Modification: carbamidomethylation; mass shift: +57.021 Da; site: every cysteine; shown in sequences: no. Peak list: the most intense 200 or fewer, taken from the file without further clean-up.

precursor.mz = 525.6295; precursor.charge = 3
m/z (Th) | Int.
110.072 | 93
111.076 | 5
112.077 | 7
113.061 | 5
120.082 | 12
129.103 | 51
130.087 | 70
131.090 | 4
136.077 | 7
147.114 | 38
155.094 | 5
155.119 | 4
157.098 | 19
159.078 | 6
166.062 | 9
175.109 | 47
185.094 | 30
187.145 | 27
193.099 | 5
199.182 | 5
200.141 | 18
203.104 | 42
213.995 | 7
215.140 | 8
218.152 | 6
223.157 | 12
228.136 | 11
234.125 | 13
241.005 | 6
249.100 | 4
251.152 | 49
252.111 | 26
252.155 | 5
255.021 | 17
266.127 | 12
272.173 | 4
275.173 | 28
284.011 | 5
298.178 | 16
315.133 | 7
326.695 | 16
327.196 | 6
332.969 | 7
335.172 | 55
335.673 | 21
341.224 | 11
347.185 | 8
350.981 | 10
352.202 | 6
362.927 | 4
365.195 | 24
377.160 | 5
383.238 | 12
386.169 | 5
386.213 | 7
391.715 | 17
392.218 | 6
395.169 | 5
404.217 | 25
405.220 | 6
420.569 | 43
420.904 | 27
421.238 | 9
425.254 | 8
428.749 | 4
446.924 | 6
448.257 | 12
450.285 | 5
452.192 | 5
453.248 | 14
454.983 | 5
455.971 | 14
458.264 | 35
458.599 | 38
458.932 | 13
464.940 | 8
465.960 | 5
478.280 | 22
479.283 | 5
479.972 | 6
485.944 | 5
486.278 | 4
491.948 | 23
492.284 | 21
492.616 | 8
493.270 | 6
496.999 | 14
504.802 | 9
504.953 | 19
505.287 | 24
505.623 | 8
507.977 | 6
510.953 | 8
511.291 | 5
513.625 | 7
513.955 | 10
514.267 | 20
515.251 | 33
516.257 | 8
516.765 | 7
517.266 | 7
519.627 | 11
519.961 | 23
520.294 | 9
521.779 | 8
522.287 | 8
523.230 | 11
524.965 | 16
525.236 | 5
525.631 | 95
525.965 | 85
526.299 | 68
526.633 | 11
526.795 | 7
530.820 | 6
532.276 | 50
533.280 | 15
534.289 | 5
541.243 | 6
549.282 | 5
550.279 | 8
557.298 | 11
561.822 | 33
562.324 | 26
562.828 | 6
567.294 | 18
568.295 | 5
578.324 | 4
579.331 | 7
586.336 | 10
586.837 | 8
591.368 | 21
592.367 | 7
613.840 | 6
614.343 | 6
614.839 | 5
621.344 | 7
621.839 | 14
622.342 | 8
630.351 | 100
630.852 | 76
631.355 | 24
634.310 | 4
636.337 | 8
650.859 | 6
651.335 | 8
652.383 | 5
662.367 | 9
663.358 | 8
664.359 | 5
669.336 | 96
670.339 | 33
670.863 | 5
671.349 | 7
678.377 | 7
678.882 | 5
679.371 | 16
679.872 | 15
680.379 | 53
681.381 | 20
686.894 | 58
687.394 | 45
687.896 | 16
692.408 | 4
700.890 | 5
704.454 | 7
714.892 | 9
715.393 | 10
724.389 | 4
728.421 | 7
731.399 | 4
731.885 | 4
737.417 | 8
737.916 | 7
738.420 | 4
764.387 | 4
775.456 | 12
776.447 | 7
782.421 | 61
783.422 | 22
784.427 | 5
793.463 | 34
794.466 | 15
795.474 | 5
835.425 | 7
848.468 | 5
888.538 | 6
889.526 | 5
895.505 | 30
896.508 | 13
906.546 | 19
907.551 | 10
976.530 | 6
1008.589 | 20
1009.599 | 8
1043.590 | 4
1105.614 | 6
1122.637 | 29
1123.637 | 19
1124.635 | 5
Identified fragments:
147.114	y1 +K
218.152	y2 +A
275.173	y3 +G
404.217	y4 +E
532.276	y5 +Q
669.336	y6 +H
335.172	y6 2+
782.421	y7 +L
391.715	y7 2+
895.505	y8 +L
448.257	y8 2+
1008.589	y9 +L
504.802	y9 2+
1122.637	y10 +N
561.822	y10 2+
630.351	y11 2+ +H
420.569	y11 3+
686.894	y12 2+ +L
458.264	y12 3+
737.417	y13 2+ +T
491.948	y13 3+
203.104	b2 +TT
453.248	b4 +LH
567.294	b5 +N
680.379	b6 +L
793.463	b7 +L
906.546	b8 +L
586.336	b10 2+ +HQ
650.859	b11 2+ +E
679.371	b12 2+ +G
714.892	b13 2+ +A
129.103	y1-H2O
130.087	y1-NH3
200.141	y2-H2O
514.267	y5-H2O
515.251	y5-NH3
1105.614	y10-NH3
621.344	y11-H2O 2+
621.839	y11-NH3 2+
678.377	y12-NH3 2+
185.094	b2-H2O
298.178	b3-H2O
549.282	b5-H2O
662.367	b6-H2O
775.456	b7-H2O
888.538	b8-H2O
889.526	b8-NH3
670.863	b12-NH3 2+
175.109	a2
425.254	a4
652.383	a6
519.627	p-H2O 3+
519.961	p-NH3 3+
525.631	p 3+
187.145	TL-CO internal
215.140	TL internal
223.157	LH-CO internal
228.136	NL internal
251.152	LH internal
252.111	HN internal
266.127	HQ internal
315.133	QEG internal
341.224	NLL internal
352.202	TLH internal
365.195	LHN internal
377.160	HQE-H2O internal
386.169	QEGA internal
395.169	HQE internal
452.192	HQEG internal
478.280	LHNL internal
110.072	immonium H
111.076	immonium H iso1
131.090	y1-NH3 iso1
252.155	LH internal iso1
335.673	y6 2+ iso1
392.218	y7 2+ iso1
405.220	y4 iso1
420.904	y11 3+ iso1
421.238	y11 3+ iso2
458.599	y12 3+ iso1
458.932	y12 3+ iso2
479.283	LHNL internal iso1
492.284	y13 3+ iso1
492.616	y13 3+ iso2
516.257	y5-NH3 iso1
520.294	p-NH3 3+ iso1
525.965	p 3+ iso1
526.299	p 3+ iso2
526.633	p 3+ iso3
533.280	y5 iso1
562.324	y10 2+ iso1
562.828	y10 2+ iso2
568.295	b5 iso1
586.837	b10 2+ iso1
622.342	y11-NH3 2+ iso1
630.852	y11 2+ iso1
631.355	y11 2+ iso2
670.339	y6 iso1
671.349	y6 iso2
678.882	y12-NH3 2+ iso1
679.872	b12 2+ iso1
681.381	b6 iso1
687.394	y12 2+ iso1
687.896	y12 2+ iso2
715.393	b13 2+ iso1
737.916	y13 2+ iso1
738.420	y13 2+ iso2
783.422	y7 iso1
784.427	y7 iso2
794.466	b7 iso1
795.474	b7 iso2
896.508	y8 iso1
907.551	b8 iso1
1009.599	y9 iso1
1123.637	y10 iso1
1124.635	y10 iso2
Potential peptides:
1. TTLHNLLLHQEGAK | high
PTMs: none | Calculated monoisotopic mass: 1573.8576 Da | Cleavages seen: 13 of 13 | Source protein: Catenin beta-1 (CTNNB1, P35222) | Position in protein: 257-270 | Measured neutral mass: 1573.867 Da

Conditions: The sample analysed here came from Homo sapiens. Fragment ions were generated by HCD.